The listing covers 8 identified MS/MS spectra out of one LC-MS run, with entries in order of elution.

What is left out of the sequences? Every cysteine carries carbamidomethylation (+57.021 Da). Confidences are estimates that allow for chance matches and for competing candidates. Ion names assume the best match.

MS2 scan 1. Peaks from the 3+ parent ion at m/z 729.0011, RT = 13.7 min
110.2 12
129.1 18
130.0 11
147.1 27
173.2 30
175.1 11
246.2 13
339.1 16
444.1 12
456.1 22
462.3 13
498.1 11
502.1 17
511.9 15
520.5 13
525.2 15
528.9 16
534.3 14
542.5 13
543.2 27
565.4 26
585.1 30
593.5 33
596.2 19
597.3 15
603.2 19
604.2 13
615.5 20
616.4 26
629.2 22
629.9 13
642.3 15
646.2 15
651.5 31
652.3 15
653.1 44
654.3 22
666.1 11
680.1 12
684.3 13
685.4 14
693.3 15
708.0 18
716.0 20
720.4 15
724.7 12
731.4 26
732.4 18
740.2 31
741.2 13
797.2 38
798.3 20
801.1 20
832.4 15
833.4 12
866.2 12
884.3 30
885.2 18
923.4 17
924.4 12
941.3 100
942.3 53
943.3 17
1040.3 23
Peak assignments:
y1+: 175.1
y5+: 596.2
y6+: 653.1
y7+: 740.2
y8+: 797.2
y9+: 884.3
y10+: 941.3
y11+: 1040.3
y16++: 685.4
b6+: 603.2
b16++: 651.5
b5-H2O+: 498.1
b16-H2O++: 642.3
b6-H2O+ or y13++: 585.1
y6+ 13C: 654.3
y9+ 13C: 885.2
y10+ 13C: 942.3
Call: SINSNSVGGGGSGAVGSGSGGSNYR (confidence 90%)

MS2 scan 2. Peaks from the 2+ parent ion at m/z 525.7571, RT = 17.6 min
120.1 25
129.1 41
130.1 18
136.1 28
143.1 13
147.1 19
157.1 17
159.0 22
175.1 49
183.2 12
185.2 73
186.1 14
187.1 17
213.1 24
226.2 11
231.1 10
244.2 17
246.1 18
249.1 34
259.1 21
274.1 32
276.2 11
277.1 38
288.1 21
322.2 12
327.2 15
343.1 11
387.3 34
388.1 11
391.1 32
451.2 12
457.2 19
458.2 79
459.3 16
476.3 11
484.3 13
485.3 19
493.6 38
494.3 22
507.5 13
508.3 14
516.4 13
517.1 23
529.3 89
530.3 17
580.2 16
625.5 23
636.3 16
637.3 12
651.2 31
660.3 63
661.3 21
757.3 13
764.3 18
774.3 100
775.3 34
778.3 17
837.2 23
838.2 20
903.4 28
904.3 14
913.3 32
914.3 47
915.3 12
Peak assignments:
y1+: 175.1
y2+: 274.1
y3+: 387.3
y4+: 458.2
y5+: 529.3
y6+: 660.3
y7+: 774.3
y8+: 903.4
b2+: 277.1
b3+: 391.1
y1-H2O+: 157.1
b2-H2O+: 259.1
a1+: 120.1
a2+: 249.1
y3+ 13C: 388.1
y4+ 13C: 459.3
y5+ 13C: 530.3
y6+ 13C: 661.3
y7+ 13C: 775.3
y8+ 13C: 904.3
Call: M[Oxidation]ENMAALVR (confidence 99%)

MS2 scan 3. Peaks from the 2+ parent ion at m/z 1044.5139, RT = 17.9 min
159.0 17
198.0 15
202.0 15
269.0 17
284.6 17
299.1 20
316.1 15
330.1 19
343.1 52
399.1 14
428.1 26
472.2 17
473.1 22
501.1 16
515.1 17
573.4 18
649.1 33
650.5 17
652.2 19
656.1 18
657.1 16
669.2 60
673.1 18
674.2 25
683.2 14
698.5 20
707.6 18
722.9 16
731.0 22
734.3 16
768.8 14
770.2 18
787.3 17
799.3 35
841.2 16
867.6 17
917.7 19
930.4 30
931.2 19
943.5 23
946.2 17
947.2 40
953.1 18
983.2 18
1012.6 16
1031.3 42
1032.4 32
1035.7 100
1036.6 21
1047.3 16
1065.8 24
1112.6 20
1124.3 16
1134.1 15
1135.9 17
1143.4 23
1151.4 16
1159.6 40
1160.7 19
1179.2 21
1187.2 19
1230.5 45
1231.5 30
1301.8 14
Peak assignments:
y3+: 343.1
y5+: 501.1
y7+: 669.2
y10+: 930.4
y11+: 1031.3
y12+: 1159.6
y13+: 1230.5
b6+: 674.2
b7+: 787.3
y7-NH3+: 652.2
b2-H2O+: 198.0
b3-H2O+: 299.1
b4-H2O+: 428.1
b7-NH3+: 770.2
parent-H2O++: 1035.7
y11+ 13C: 1032.4
y12+ 13C: 1160.7
y13+ 13C: 1231.5
Call: QSTEVELAAQTSSSPAGTPAR (confidence 90%)

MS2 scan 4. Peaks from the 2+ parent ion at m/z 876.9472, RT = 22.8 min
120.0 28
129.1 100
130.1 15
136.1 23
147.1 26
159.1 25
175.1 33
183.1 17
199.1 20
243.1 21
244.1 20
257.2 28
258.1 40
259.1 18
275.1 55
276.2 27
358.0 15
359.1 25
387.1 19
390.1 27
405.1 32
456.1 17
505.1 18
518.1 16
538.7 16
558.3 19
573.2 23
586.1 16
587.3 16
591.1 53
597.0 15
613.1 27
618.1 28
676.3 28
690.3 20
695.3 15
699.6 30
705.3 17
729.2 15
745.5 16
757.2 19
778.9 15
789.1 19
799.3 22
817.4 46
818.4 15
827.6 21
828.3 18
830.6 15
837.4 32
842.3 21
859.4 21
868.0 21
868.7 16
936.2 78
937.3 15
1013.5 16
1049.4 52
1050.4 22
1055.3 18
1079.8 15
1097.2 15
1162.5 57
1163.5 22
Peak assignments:
y1+: 147.1
y2+: 275.1
y3+: 390.1
y4+: 505.1
y5+: 618.1
y8+: 936.2
y9+: 1049.4
y10+: 1162.5
b2+: 276.2
b3+: 405.1
b5+: 591.1
b7+: 817.4
y1-H2O+: 129.1
y2-H2O+: 257.2
b2-H2O+: 258.1
b3-H2O+: 387.1
b5-H2O+: 573.2
a6+: 676.3
parent-H2O++: 868.0
imm. F: 120.0
b7+ 13C: 818.4
y8+ 13C: 937.3
y9+ 13C: 1050.4
y10+ 13C: 1163.5
Call: KFESVLLGCTLDDQK (confidence 99%)

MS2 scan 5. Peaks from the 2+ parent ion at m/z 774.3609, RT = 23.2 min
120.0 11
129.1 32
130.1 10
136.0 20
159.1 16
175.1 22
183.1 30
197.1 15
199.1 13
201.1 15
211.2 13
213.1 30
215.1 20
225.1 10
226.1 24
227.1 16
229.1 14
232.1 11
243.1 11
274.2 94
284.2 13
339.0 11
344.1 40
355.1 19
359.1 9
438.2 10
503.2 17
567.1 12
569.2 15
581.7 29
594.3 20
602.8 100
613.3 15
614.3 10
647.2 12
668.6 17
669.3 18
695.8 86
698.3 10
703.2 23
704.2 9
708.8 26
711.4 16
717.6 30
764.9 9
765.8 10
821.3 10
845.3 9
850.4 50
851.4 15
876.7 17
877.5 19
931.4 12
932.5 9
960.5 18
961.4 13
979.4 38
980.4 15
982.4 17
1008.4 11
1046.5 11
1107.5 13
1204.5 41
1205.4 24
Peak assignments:
y1+: 175.1
y2+: 274.2
y4+: 503.2
y6+: 703.2
y7+: 850.4
y8+: 979.4
y9+: 1107.5
y10+: 1204.5
y10++: 602.8
y12++: 708.8
b2+: 229.1
b3+: 344.1
b5+: 569.2
b6+: 698.3
b7+: 845.3
a2+: 201.1
imm. F: 120.0
y6+ 13C: 704.2
y7+ 13C: 851.4
y8+ 13C: 980.4
y10+ 13C: 1205.4
Call: MPDPQEFTVNDVR (confidence 99%)

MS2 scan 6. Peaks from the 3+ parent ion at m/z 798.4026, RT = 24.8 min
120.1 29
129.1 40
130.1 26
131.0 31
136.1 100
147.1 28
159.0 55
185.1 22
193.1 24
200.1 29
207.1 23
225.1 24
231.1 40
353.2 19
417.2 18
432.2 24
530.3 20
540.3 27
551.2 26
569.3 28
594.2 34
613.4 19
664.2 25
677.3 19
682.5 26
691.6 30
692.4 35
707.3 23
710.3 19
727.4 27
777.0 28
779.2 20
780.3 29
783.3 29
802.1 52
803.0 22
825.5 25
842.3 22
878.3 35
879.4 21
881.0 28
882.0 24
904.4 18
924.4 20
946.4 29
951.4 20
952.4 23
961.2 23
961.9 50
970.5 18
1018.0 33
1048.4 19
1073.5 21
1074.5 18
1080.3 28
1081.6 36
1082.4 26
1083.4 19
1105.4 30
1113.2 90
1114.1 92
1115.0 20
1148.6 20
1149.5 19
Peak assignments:
y2+: 231.1
y14++: 779.2
b2+: 225.1
b3+: 353.2
b5+: 594.2
b6+: 707.3
b8+: 951.4
b9+: 1080.3
b16++: 904.4
b17++: 961.9
b18++: 1018.0
y5-NH3+: 569.3
b2-H2O+: 207.1
b17-H2O++: 952.4
Call: SHQQLLEDELGGENKENIQLV (confidence 99%)

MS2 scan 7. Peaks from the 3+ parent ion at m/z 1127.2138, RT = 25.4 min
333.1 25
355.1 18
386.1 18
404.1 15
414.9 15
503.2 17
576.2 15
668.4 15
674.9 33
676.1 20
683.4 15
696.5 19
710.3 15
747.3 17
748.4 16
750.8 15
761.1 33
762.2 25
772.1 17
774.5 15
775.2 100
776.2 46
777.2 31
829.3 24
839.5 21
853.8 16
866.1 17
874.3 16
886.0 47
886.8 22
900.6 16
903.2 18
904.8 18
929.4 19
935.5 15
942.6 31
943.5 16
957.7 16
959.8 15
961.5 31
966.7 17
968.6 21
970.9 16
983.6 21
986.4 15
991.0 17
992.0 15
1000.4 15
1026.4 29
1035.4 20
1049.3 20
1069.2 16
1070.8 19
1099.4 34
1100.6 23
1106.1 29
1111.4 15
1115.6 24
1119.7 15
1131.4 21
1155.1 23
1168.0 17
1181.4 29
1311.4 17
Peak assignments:
y3+: 333.1
y4+: 404.1
y5+: 503.2
y8+: 761.1
y9+: 874.3
y10+: 961.5
y12+: 1181.4
b7+: 775.2
b9+: 1000.4
b15++: 829.3
b16++: 886.0
b17++: 942.6
b18++: 1035.4
y4-H2O+: 386.1
b12-NH3+: 1311.4
y19++ or b18-H2O++: 1026.4
b7+ 13C: 776.2
Call: HSQSVHVPQCPANTNLLWEGYSLSGNVAASR (confidence 99%)

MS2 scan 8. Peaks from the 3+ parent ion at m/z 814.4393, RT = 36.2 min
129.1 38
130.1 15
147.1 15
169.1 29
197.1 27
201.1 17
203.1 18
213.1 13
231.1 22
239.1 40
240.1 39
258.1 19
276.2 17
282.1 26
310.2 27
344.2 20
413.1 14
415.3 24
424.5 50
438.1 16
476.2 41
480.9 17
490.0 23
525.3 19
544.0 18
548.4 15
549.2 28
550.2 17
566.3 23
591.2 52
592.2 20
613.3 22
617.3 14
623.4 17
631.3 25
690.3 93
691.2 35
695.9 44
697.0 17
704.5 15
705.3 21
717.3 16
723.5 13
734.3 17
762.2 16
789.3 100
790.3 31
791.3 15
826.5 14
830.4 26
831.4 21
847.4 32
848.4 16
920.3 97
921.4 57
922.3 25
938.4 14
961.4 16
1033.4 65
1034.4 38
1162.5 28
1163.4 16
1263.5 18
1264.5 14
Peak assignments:
y1+: 147.1
y2+: 276.2
y4+: 476.2
y5+: 591.2
y6+: 690.3
y7+: 789.3
y8+: 920.3
y9+: 1033.4
y10+: 1162.5
y11+: 1263.5
y17++: 938.4
b5+: 566.3
b7+: 734.3
b8+: 847.4
b8++: 424.5
b9++: 490.0
b10++: 525.3
b13++: 705.3
y11-H2O++: 623.4
y13-H2O++: 723.5
b5-NH3+: 549.2
b8-NH3+: 830.4
b9-NH3+: 961.4
b12-H2O++: 631.3
b13-H2O++: 695.9
b2++ or y1-H2O+: 129.1
y5+ 13C: 592.2
y6+ 13C: 691.2
y7+ 13C: 790.3
b8+ 13C: 848.4
y8+ 13C: 921.4
y9+ 13C: 1034.4
y10+ 13C: 1163.4
y11+ 13C: 1264.5
Call: QKPVLPALMAETELMVVDTVEK (confidence 99%)

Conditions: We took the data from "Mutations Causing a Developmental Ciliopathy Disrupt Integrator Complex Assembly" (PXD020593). The study's record names Drosophila melanogaster and Homo sapiens. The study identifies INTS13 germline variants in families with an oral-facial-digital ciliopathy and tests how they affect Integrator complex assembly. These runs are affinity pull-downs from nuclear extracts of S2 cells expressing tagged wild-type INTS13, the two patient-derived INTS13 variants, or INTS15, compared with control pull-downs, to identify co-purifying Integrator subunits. The sample: strain: S2. Proteins were proteolysed with trypsin. Mass spectrometer: Orbitrap Fusion. Low-resolution MS/MS; allow 0.5 m/z on fragment masses.